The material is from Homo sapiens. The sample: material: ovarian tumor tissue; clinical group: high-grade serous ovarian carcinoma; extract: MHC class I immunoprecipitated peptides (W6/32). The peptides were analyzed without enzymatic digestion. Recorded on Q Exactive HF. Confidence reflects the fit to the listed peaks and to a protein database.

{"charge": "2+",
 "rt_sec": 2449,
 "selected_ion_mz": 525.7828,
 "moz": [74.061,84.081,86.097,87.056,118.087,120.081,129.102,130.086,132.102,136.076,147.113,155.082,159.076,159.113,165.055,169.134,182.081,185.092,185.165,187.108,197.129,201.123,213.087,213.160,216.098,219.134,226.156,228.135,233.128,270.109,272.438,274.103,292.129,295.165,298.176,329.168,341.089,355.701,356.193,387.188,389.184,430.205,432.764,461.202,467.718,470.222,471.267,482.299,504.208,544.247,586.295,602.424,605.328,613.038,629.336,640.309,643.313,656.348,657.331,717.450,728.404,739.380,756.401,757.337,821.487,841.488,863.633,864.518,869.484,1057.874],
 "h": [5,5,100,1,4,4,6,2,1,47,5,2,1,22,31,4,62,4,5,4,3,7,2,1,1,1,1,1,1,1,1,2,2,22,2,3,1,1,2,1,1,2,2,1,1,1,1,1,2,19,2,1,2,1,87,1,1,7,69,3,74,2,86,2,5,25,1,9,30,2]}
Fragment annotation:
y1 +Y 182.081
y2 +L 295.165
b2 +AS 159.076
b3 +D 274.103
b4 +R 430.205
b5 +N 544.247
b6 +I 657.331
b6^2 329.168
b7 +V 756.401
b8 +L 869.484
b6-17 640.309
b7-17 739.380
a6 629.336
a7 728.404
a8 841.488
internal IV-28 185.165
internal IV 213.160
internal NI 228.135
imm L/I 86.097
imm N 87.056
imm Y 136.076
Matches:
1. ASDRNIVLY [secure, 99%]
Modified residues: none | Elemental formula: C46H75N13O15 | Precursor mass error: +0.5 ppm | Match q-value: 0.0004 | Protein match: DDB1- and CUL4-associated factor 13 (DCAF13, Q9NV06) | Order not shown by the fragments: A1-S2